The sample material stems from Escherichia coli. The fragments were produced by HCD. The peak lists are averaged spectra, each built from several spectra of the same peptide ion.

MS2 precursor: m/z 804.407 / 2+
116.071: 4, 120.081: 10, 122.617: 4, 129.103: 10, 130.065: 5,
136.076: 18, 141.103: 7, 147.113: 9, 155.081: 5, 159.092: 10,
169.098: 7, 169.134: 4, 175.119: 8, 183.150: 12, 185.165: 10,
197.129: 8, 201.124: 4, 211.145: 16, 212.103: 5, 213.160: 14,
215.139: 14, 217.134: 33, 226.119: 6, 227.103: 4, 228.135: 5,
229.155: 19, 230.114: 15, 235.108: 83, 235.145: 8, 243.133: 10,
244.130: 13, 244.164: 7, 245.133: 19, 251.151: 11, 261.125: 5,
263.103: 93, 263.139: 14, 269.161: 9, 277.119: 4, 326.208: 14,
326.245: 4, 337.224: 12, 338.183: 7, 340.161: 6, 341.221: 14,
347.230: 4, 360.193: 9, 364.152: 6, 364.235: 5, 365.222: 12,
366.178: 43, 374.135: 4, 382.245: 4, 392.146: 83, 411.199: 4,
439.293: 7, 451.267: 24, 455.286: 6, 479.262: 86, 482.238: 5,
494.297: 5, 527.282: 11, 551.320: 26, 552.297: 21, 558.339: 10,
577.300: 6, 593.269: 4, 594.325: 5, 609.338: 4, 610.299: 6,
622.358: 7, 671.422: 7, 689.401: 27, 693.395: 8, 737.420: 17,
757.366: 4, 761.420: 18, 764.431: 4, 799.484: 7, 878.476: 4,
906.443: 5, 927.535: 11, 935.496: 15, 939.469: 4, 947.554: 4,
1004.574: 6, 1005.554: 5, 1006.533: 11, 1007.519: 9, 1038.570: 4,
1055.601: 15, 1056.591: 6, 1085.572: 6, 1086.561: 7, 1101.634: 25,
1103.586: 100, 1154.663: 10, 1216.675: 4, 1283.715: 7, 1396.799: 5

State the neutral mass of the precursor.
Using (m/z − 1.00728) × 2, the mass is 1606.799 Da.

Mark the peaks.
147.113 is y1 | 347.230 is y3 | 494.297 is y4 | 622.358 is y5 | 693.395 is y6 | 764.431 is y7 | 878.476 is y8 | 935.496 is y9 | 1006.533 is y10 | 1103.586 is y11 | 552.297 is y11++ | 1216.675 is y12 | 263.103 is b2 | 392.146 is b3 | 129.103 is y1-H2O | 1085.572 is y11-H2O | 1086.561 is y11-NH3 | 374.135 is b3-H2O | 235.108 is a2 | 364.152 is a3 | 226.119 is int(PAG) | 340.161 is int(PAGN) | 411.199 is int(PAGNA) | 482.238 is int(PAGNAA) | 120.081 is immonium F

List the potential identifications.
1. DFEIPAGNAAQFSLK (0.99)

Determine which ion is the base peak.
At m/z 1103.586: y11, corresponding to the last 11 residues (PAGNAAQFSLK), charge 1+.

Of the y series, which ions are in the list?
y1, y3, y4, y5, y6, y7, y8, y9, y10, y11 and y12.

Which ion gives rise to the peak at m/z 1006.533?
m/z 1006.533 is y10: the last 10 residues (AGNAAQFSLK), charge 1+.